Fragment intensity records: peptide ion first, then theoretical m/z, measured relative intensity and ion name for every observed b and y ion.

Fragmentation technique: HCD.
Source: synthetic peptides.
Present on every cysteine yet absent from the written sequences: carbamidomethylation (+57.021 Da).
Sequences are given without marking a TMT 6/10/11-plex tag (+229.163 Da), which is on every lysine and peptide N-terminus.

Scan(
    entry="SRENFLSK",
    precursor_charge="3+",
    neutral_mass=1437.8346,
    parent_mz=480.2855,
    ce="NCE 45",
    peaks=[(237.16, 13.00, "b2^2+"), (301.68, 6.00, "b3^2+"), (317.20, 14.00, "b1"), (358.70, 16.00, "b4^2+"), (376.28, 62.01, "y1"), (432.23, 11.00, "b5^2+"), (463.31, 100.00, "y2"), (473.30, 5.00, "b2"), (488.77, 5.00, "b6^2+"), (532.29, 3.00, "b7^2+"), (576.39, 30.00, "y3"), (602.35, 6.00, "b3"), (716.39, 10.00, "b4"), (723.46, 6.00, "y4"), (863.46, 11.00, "b5"), (976.54, 4.00, "b6"), (1063.57, 4.00, "b7")]
)

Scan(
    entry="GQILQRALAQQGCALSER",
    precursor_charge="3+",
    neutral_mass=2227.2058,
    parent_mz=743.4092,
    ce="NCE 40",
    peaks=[(175.12, 100.00, "y1"), (287.19, 15.00, "b1"), (304.16, 9.00, "y2"), (391.19, 15.00, "y3"), (415.25, 49.00, "b2"), (463.29, 20.00, "b6^2+"), (498.81, 11.00, "b7^2+"), (504.28, 12.00, "y4"), (528.33, 71.00, "b3"), (555.35, 18.99, "b8^2+"), (575.31, 14.00, "y5"), (590.87, 26.00, "b9^2+"), (641.42, 58.01, "b4"), (654.90, 33.01, "b10^2+"), (718.93, 16.00, "b11^2+"), (730.38, 3.00, "y13^2+"), (735.35, 9.00, "y6"), (747.44, 25.00, "b12^2+"), (769.48, 25.00, "b5"), (792.37, 35.01, "y7"), (827.46, 41.99, "b13^2+"), (850.95, 6.00, "y15^2+"), (862.98, 21.00, "b14^2+"), (907.49, 6.00, "y16^2+"), (919.52, 10.00, "b15^2+"), (920.43, 23.00, "y8"), (925.58, 4.00, "b6"), (963.03, 5.00, "b16^2+"), (971.52, 5.00, "y17^2+"), (996.62, 3.00, "b7"), (1027.55, 13.00, "b17^2+"), (1048.48, 22.00, "y9"), (1109.70, 3.00, "b8"), (1119.52, 35.01, "y10"), (1180.74, 3.00, "b9"), (1232.61, 17.00, "y11"), (1303.64, 22.00, "y12"), (1308.79, 5.00, "b10"), (1653.91, 2.00, "b13")]
)

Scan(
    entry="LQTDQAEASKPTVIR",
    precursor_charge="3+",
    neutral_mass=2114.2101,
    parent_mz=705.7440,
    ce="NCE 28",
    peaks=[(175.12, 25.00, "y1"), (550.85, 50.00, "y8^2+"), (687.39, 50.00, "b4"), (714.92, 100.00, "y11^2+"), (765.93, 50.00, "b10^2+")]
)

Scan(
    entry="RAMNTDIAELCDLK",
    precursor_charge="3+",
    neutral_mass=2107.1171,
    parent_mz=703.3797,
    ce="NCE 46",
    peaks=[(193.64, 2.00, "b1^2+"), (351.70, 4.00, "b4^2+"), (376.28, 28.00, "y1"), (386.27, 5.00, "b1"), (402.22, 4.00, "b5^2+"), (457.31, 1.00, "b2"), (459.74, 100.00, "b6^2+"), (489.36, 23.00, "y2"), (516.28, 7.00, "b7^2+"), (551.80, 4.00, "b8^2+"), (588.35, 2.00, "b3"), (604.39, 9.00, "y3"), (616.32, 2.00, "b9^2+"), (702.39, 3.00, "b4"), (764.42, 6.00, "y4"), (803.44, 2.00, "b5"), (877.50, 2.00, "y5"), (918.47, 26.00, "b6"), (1031.55, 2.00, "b7"), (1102.59, 1.00, "b8"), (1231.63, 1.00, "b9")]
)

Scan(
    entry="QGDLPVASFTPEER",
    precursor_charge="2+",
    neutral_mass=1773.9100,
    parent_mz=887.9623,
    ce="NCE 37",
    peaks=[(175.12, 29.00, "y1"), (304.16, 24.00, "y2"), (358.23, 16.00, "b1"), (415.25, 5.00, "b2"), (530.28, 100.00, "b3"), (631.30, 4.00, "y5"), (643.36, 28.00, "b4"), (740.41, 7.00, "b5"), (778.37, 3.00, "y6"), (839.48, 12.00, "b6"), (865.41, 6.00, "y7"), (910.52, 9.00, "b7"), (936.44, 6.00, "y8"), (997.55, 6.00, "b8"), (1035.51, 3.00, "y9"), (1132.56, 27.00, "y10"), (1144.62, 3.00, "b9"), (1245.67, 37.01, "b10"), (1360.67, 2.00, "y12"), (1417.70, 9.00, "y13"), (1471.76, 1.00, "b12"), (1600.81, 3.00, "b13")]
)

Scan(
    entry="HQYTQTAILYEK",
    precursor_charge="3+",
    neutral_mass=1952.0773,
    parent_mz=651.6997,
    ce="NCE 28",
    peaks=[(334.69, 7.00, "y3^2+"), (376.28, 33.01, "y1"), (380.20, 4.00, "b4^2+"), (391.24, 3.00, "y4^2+"), (444.23, 15.00, "b5^2+"), (494.76, 37.01, "b6^2+"), (505.32, 54.98, "y2"), (530.27, 91.02, "b7^2+"), (586.82, 43.99, "b8^2+"), (643.36, 10.00, "b9^2+"), (658.35, 9.00, "b3"), (668.38, 100.00, "y3"), (759.40, 9.00, "b4"), (781.47, 60.99, "y4"), (887.46, 6.00, "b5"), (894.55, 17.00, "y5"), (965.59, 7.00, "y6"), (1059.54, 12.00, "b7"), (1066.63, 4.00, "y7"), (1172.63, 7.00, "b8")]
)

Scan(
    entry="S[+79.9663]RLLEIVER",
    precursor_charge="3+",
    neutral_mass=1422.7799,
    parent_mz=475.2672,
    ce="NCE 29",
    peaks=[(175.12, 100.00, "y1"), (258.66, 5.00, "y4^2+"), (277.14, 52.00, "b2^2+"), (304.16, 13.00, "y2"), (333.68, 41.99, "b3^2+"), (390.22, 34.01, "b4^2+"), (397.17, 10.00, "b1"), (403.23, 45.00, "y3"), (436.27, 5.00, "y7^2+"), (454.74, 60.99, "b5^2+"), (511.29, 38.99, "b6^2+"), (514.32, 18.99, "y8^2+"), (516.31, 64.01, "y4"), (560.82, 25.00, "b7^2+"), (625.34, 32.01, "b8^2+"), (645.36, 71.00, "y5"), (758.44, 36.01, "y6"), (871.52, 18.99, "y7")]
)

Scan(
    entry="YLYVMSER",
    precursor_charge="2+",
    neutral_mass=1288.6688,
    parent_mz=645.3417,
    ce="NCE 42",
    peaks=[(175.12, 100.00, "y1"), (304.16, 9.00, "y2"), (391.19, 8.00, "y3"), (393.23, 62.99, "b1"), (506.32, 72.02, "b2"), (522.23, 12.00, "y4"), (621.30, 9.00, "y5"), (669.38, 85.01, "b3"), (768.45, 34.01, "b4"), (784.37, 12.00, "y6"), (897.45, 14.00, "y7"), (899.49, 7.00, "b5"), (1115.56, 4.00, "b7")]
)

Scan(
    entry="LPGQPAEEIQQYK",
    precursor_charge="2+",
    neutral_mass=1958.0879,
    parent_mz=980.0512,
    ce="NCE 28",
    peaks=[(343.25, 100.00, "b1"), (376.28, 14.00, "y1"), (440.31, 2.00, "b2"), (497.33, 4.00, "b3"), (539.34, 11.00, "y2"), (625.39, 29.00, "b4"), (667.40, 7.00, "y3"), (667.86, 8.00, "y9^2+"), (793.48, 2.00, "b6"), (795.46, 9.00, "y4"), (808.93, 50.98, "y12^2+"), (908.54, 5.00, "y5"), (922.52, 3.00, "b7"), (1037.58, 4.00, "y6"), (1051.56, 3.00, "b8"), (1164.65, 2.00, "b9"), (1166.63, 2.00, "y7"), (1292.70, 1.00, "b10"), (1334.72, 12.00, "y9"), (1616.85, 6.00, "y12")]
)

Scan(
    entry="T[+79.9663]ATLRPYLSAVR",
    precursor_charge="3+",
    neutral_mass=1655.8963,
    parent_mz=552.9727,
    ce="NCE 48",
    peaks=[(175.12, 100.00, "y1"), (274.19, 7.00, "y2"), (345.22, 8.00, "y3"), (403.23, 2.00, "y7^2+"), (411.18, 5.00, "b1"), (432.26, 23.00, "y4"), (481.28, 2.00, "y8^2+"), (537.82, 3.00, "y9^2+"), (545.34, 22.00, "y5"), (556.79, 1.00, "b7^2+"), (583.27, 1.00, "b3"), (588.35, 3.00, "y10^2+"), (613.33, 1.00, "b8^2+"), (623.87, 4.00, "y11^2+"), (708.40, 13.00, "y6"), (805.46, 50.98, "y7")]
)